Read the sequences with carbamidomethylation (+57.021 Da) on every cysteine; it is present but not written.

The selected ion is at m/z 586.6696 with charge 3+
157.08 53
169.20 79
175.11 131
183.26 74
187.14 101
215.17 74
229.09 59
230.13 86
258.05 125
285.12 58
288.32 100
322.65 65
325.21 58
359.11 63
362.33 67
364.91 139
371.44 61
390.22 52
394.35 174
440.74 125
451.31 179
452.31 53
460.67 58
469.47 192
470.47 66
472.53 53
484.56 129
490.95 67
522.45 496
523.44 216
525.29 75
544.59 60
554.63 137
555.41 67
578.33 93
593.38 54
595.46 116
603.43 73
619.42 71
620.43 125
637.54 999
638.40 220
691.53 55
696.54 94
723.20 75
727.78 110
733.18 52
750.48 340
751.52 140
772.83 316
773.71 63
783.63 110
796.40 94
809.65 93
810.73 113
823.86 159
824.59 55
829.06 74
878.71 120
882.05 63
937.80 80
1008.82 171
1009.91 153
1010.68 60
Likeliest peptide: LTLRPLDAGAIDAYLR
Estimated confidence: 99%
Next best: none
Chemical formula: C79H132N22O23
Calculated monoisotopic mass: 1756.9836 Da
Precursor mass error: +1.9 ppm
Share of listed intensity explained: 56%
Bond coverage: 11 of 15
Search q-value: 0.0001
Peak annotations: y1+ 175.11, b2+ 215.17, y2+ 288.32, b8++ 440.74, y3+ 451.31, y3+ isotope 452.31, b9++ 469.47, b4+ 484.56, y4+ 522.45, y4+ isotope 523.44, y5-NH3+ 620.43, y5+ 637.54, y5+ isotope 638.40, y6+ 750.48, y6+ isotope 751.52, y14++ 772.83, b15-H2O++ 783.63, b7+ 809.65, y8+ 878.71, b9+ 937.80, b10+ 1008.82

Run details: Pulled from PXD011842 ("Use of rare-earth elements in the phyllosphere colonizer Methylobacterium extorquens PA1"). The sample under study is from Methylorubrum extorquens PA1. Conditions of this sample: strain: PA1; material: bacterial cells. The peptides result from digestion with trypsin. Peptides were fragmented with HCD and the spectra were recorded on Orbitrap Fusion. MS2 resolution: low (0.5 m/z tolerance).